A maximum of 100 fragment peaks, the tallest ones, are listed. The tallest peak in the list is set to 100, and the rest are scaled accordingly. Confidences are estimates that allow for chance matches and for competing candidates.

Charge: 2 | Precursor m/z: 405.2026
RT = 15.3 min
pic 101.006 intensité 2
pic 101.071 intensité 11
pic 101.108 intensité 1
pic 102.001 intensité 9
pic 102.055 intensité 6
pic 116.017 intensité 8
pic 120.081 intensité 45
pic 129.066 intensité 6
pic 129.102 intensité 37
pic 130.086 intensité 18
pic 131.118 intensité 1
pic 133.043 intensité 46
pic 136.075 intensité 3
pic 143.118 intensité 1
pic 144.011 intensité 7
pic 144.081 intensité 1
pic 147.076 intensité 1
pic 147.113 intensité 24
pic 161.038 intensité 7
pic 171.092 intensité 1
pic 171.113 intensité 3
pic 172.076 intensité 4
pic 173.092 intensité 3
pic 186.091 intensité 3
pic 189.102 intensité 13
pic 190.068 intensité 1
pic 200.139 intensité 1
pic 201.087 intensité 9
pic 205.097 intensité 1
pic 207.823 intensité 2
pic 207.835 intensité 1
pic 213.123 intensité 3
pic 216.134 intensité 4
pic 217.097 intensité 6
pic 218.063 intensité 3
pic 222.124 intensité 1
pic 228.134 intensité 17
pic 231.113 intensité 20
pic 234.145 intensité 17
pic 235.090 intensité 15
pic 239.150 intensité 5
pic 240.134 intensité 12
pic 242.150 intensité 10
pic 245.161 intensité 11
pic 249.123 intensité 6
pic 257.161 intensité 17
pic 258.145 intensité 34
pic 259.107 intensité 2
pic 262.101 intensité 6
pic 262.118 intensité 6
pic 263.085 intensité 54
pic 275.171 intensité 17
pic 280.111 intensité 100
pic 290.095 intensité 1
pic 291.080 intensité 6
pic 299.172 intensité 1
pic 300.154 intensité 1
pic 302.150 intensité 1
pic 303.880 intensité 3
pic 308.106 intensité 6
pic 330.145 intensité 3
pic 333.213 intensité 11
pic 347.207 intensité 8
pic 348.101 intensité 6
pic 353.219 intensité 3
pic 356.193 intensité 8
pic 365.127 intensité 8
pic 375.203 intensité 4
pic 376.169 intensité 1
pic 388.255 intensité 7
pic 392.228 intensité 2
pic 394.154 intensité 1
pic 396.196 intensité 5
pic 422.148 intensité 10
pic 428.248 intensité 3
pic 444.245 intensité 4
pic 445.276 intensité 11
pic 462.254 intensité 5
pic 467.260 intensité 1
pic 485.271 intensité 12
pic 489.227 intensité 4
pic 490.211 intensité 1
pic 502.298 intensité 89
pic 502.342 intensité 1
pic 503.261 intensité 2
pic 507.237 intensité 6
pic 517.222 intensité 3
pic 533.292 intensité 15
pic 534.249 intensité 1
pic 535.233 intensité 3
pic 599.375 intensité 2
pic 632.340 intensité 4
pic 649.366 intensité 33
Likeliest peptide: C(cam)FGGLQK
Certainty: very strong, 99%
Alternatives: nothing close
Modifications: carbamidomethylation on C1 | Formula: C35H56N10O10S | Calculated mass: 808.3902 Da | Precursor error: +0.6 ppm | Matched intensity: 64% | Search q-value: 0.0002 | Source protein: S-formylglutathione hydrolase (ESD, P10768) | Position in protein: 11-17 | Measured neutral mass: 808.391 Da | Residues the ladder does not order: none
Fragment assignments: 147.113 (y1) | 275.171 (y2) | 388.255 (y3) | 445.276 (y4) | 502.298 (y5) | 649.366 (y6) | 308.106 (b2) | 365.127 (b3) | 422.148 (b4) | 535.233 (b5) | 129.102 (y1-H2O) | 130.086 (y1-NH3) | 257.161 (y2-H2O) | 258.145 (y2-NH3) | 428.248 (y4-NH3) | 485.271 (y5-NH3) | 632.340 (y6-NH3) | 290.095 (b2-H2O) | 517.222 (b5-H2O) | 133.043 (a1) | 280.111 (a2) | 394.154 (a4) | 507.237 (a5) | 396.196 (precursor-H2O(2+)) | 143.118 (int(GL-CO)) | 171.113 (int(GL)) | 205.097 (int(FG)) | 228.134 (int(GGL)) | 242.150 (int(LQ)) | 262.118 (int(FGG)) | 299.172 (int(GLQ)) | 356.193 (int(GGLQ)) | 375.203 (int(FGGL)) | 101.071 (immonium Q) | 101.108 (immonium K) | 120.081 (immonium F)

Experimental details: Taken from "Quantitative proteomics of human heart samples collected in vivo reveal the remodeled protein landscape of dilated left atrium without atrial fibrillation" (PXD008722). Source organism: Homo sapiens. Conditions of this sample: material: right atrium biopsy; clinical group: mitral valve regurgitation; fraction: 9. Digestion: trypsin. Precursors were fragmented using HCD; instrument: Q Exactive.